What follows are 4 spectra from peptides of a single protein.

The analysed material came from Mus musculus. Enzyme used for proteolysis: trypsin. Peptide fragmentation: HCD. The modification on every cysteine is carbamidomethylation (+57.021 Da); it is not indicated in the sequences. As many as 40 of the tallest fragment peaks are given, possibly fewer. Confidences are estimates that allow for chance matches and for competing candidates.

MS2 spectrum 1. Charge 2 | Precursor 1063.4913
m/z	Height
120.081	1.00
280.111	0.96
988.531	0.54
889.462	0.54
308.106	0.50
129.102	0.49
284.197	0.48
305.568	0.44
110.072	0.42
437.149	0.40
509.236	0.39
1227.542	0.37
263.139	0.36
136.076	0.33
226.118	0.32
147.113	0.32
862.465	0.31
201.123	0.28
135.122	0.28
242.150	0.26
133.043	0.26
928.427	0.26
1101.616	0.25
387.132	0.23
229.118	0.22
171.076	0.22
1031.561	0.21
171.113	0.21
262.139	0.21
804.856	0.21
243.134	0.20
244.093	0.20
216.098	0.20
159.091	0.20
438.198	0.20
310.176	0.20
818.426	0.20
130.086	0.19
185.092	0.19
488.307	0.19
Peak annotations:
ion	m/z
y1	147.113
y2	262.139
y4	488.307
y7	818.426
y8	889.462
y9	988.531
y10	1101.616
b2	308.106
b3	437.149
y1-H2O	129.102
y1-NH3	130.086
a1	133.043
a2	280.111
internal VA	171.113
internal DL-CO	201.123
internal NT	216.098
internal DL	229.118
internal IVA	284.197
imm. F	120.081
imm. W	159.091
Assignment: CFEGTEDWIVANTDLIDK
Confidence: 99%
Runners-up: none

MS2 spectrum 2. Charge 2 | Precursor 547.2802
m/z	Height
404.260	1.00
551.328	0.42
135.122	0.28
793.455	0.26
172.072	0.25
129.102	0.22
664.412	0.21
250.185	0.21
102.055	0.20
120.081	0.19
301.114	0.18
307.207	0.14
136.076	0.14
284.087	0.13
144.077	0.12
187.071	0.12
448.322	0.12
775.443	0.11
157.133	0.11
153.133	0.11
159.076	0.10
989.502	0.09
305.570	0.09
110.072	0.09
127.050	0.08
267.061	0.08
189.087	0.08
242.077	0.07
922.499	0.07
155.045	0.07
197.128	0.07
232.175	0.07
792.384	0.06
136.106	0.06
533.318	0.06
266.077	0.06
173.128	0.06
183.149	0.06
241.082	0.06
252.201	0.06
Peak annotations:
ion	m/z
y1	153.133
y2	250.185
y3	307.207
y4	404.260
y5	551.328
y6	664.412
y7	793.455
y8	922.499
b2	172.072
b3	301.114
y1-H2O	135.122
y1-NH3	136.106
y2-H2O	232.175
y7-H2O	775.443
b2-NH3	155.045
b3-NH3	284.087
a2	144.077
internal GE-CO	159.076
internal GE	187.071
imm. E	102.055
imm. F	120.081
Assignment: NGEEIFPGPK[+6.0201]
Confidence: 90%
Runners-up: none

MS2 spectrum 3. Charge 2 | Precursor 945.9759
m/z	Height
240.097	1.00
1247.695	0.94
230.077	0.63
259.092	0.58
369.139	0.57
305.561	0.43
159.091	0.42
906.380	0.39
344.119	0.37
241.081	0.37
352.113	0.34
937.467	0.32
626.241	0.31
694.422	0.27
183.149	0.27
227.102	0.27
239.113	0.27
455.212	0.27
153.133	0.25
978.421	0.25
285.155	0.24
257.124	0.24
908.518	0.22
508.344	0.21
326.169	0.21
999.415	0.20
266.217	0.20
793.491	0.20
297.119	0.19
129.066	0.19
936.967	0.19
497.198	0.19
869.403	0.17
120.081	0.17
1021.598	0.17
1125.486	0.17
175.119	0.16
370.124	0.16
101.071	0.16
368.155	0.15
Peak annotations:
ion	m/z
y1	153.133
y2	266.217
y4	508.344
y5	694.422
y6	793.491
y7	908.518
y8	1021.598
y10	1247.695
b2	257.124
b2-H2O	239.113
b2-NH3	240.097
b3-H2O	368.155
b3-NH3	369.139
b4-H2O	497.198
b5-H2O	626.241
a1	101.071
precursor-H2O^2	936.967
precursor-NH3^2	937.467
internal EP	227.102
internal EE-H2O	241.081
internal EE	259.092
internal PEID	455.212
imm. W	159.091
Assignment: QQEEEPEIDVWELLK[+6.0201]
Confidence: 99%
Runners-up: none

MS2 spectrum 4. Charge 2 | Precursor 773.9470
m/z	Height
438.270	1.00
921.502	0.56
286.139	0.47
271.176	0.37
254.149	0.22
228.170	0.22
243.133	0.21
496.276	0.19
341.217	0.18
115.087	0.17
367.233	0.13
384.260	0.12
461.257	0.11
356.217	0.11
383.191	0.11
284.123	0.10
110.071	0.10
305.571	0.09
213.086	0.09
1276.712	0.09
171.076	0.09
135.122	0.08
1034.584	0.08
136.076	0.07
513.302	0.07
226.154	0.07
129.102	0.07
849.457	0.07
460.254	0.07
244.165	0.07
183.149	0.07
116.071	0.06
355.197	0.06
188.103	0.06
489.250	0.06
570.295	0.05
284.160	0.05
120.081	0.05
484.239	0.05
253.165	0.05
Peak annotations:
ion	m/z
y2	244.165
y3	341.217
y4	438.270
y9	921.502
y9^2	461.257
y10	1034.584
y12	1276.712
b2	271.176
b3	384.260
b4	513.302
y1-H2O	129.102
y2-H2O	226.154
b2-H2O	253.165
b2-NH3	254.149
b3-NH3	367.233
b4-NH3	496.276
internal LE	243.133
internal GEP	284.123
internal PVTG	355.197
internal LEI	356.217
internal PVTGE	484.239
Assignment: LR[+0.9840]LEIPVTGEPPPK
Confidence: 90%
Runners-up: none

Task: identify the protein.
Myosin-binding protein C, slow-type (Mybpc1, A0A571BEN1).

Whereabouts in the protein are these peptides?
QQEEEPEIDVWELLK (188-202), NGEEIFPGPK (364-373), LRLEIPVTGEPPPK (530-543), CFEGTEDWIVANTDLIDK (744-761).

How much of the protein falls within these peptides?
In residues: 57 of 1139, or 5%.